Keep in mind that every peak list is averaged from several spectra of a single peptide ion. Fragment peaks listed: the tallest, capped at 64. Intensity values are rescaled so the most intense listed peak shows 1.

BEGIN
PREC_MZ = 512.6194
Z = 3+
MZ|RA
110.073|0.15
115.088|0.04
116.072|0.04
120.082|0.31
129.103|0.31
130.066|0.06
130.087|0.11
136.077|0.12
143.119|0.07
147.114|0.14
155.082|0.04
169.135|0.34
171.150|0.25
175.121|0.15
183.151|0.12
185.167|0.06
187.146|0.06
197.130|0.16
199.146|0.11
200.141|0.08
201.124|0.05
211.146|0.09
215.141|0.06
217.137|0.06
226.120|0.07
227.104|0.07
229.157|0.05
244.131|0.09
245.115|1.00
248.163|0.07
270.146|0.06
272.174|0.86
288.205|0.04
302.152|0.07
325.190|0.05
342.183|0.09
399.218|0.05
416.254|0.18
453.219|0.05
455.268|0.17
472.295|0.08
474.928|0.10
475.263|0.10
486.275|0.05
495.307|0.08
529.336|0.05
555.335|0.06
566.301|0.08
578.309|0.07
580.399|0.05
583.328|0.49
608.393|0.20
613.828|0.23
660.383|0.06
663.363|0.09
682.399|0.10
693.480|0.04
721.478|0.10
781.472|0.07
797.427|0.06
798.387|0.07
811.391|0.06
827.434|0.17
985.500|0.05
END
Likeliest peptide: IPVAGLGMHMLPATK
Probability: 0.99
Other contenders: -
Theoretical neutral mass: 1534.8364 Da
Intensity explained: 26%
Residues the ladder does not order: G5-L6, G7-H9, P12-A13
Peak annotations: {"147.114": "y1", "248.163": "y2", "416.254": "y4", "529.336": "y5", "660.383": "y6", "985.500": "y9", "578.309": "y11²⁺", "613.828": "y12²⁺", "663.363": "y13²⁺", "474.928": "y14³⁺", "211.146": "b2", "129.103": "y1-H2O", "130.087": "y1-NH3", "116.072": "y2-NH3²⁺", "183.151": "a2", "270.146": "int. PAT", "302.152": "int. LGM", "325.190": "int. PVAG", "342.183": "int. MLP", "110.073": "immonium H", "475.263": "y14³⁺ 13C"}

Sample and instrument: The sample comes from Escherichia coli. The technique used to fragment the peptides was HCD.